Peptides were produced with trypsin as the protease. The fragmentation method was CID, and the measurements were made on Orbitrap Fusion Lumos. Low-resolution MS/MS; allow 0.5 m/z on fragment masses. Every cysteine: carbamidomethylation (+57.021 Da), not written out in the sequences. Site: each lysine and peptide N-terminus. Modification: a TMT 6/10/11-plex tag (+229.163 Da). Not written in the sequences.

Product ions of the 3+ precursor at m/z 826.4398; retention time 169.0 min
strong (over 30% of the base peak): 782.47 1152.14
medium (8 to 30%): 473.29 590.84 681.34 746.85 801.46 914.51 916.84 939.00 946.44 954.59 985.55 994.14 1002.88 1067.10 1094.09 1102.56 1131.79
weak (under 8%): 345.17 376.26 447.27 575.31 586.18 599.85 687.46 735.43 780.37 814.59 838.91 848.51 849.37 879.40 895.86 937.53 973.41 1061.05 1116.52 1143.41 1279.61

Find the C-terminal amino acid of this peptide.
Arginine (R).

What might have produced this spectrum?
#1 LTHSENSSLYMALNTLQAVR | 99%

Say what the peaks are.
y3 (345.17); y4 (473.29); b9-H2O(2+) (590.84); b9(2+) (599.85); b10(2+) (681.34); y6 (687.46); b11(2+) (746.85); b12(2+) (782.47); y7 (801.46); b13(2+) (838.91); b14(2+) (895.86); y8 (914.51); b15-H2O(2+) (937.53); b15(2+) (946.44); y9 (985.55); b16-H2O(2+) (994.14); b16(2+) (1002.88); b17(2+) (1067.10); b18(2+) (1102.56); y10 (1116.52); b19(2+) (1152.14); y11 (1279.61)

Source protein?
Serine protease FAM111A (FAM111A, Q96PZ2), residues 96 to 115.

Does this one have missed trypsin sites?
No.

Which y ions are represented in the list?
y3, y4, y6, y7, y8, y9, y10 and y11.

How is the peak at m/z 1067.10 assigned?
m/z 1067.10 corresponds to b17(2+), i.e. the first 17 residues (LTHSENSSLYMALNTLQ), charge 2+.